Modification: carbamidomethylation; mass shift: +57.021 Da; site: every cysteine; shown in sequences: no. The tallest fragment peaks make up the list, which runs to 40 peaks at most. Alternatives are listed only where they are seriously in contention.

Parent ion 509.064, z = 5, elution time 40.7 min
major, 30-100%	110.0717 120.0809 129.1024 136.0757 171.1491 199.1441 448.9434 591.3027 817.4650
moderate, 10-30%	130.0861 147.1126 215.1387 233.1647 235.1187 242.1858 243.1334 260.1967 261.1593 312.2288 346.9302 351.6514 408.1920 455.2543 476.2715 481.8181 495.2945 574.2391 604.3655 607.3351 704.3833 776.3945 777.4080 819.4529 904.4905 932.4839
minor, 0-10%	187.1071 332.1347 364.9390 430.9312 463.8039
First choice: HPDSHQLFIGNLPHEVDKSELK at M+1 (probable)
Mods: none
Elemental formula: C113H174N32O35
Calculated mass: 2539.2819 Da
Explained intensity: 33%
Species: Homo sapiens
Observed mass: 2540.284 Da (M+1 peak)
Order not shown by the fragments: H1-P2, D3-H5, F8-D17, S19-E20
Labelled peaks: 147.1126 is y(1) | 260.1967 is y(2) | 476.2715 is y(4) | 604.3655 is y(5) | 235.1187 is b(2) | 574.2391 is b(5) | 351.6514 is b(6)^2 | 408.1920 is b(7)^2 | 129.1024 is y(1)-H2O | 130.0861 is y(1)-NH3 | 242.1858 is y(2)-H2O | 332.1347 is b(3)-H2O | 110.0717 is imm H | 120.0809 is imm F

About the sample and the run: Sample species: Homo sapiens. The sample was digested using trypsin. The technique used to fragment the peptides was HCD.